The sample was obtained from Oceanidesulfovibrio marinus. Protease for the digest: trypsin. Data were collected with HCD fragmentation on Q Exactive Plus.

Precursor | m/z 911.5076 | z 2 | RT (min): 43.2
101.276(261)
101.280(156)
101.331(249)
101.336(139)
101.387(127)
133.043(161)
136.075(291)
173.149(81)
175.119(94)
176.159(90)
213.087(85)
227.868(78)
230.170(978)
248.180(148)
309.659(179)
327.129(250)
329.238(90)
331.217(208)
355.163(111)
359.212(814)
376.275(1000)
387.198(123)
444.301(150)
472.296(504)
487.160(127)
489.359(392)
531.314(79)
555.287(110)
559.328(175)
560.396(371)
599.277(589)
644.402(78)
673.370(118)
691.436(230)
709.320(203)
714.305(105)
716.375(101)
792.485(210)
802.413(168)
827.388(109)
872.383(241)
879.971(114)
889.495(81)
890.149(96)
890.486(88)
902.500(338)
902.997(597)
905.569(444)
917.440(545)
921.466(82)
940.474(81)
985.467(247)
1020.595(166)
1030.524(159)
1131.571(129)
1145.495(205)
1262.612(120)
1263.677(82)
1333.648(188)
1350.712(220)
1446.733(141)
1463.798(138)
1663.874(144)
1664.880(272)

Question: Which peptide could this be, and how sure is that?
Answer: [+229.1629]-EISNEDLTMALK[+229.1629]
Assignment confidence: 99%
Next best: none in contention

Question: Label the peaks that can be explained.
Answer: 230.170 [tag ion], 331.217 [a1], 359.212 [b1], 376.275 [y1], 444.301 [a2], 472.296 [b2], 489.359 [y2], 559.328 [b3], 560.396 [y3], 673.370 [b4], 691.436 [y4], 792.485 [y5], 802.413 [b5], 902.500 [prec-H2O++], 902.997 [prec-NH3++], 905.569 [y6], 917.440 [b6], 1020.595 [y7], 1030.524 [b7], 1131.571 [b8], 1262.612 [b9], 1263.677 [y9], 1333.648 [b10], 1350.712 [y10], 1446.733 [b11], 1463.798 [y11]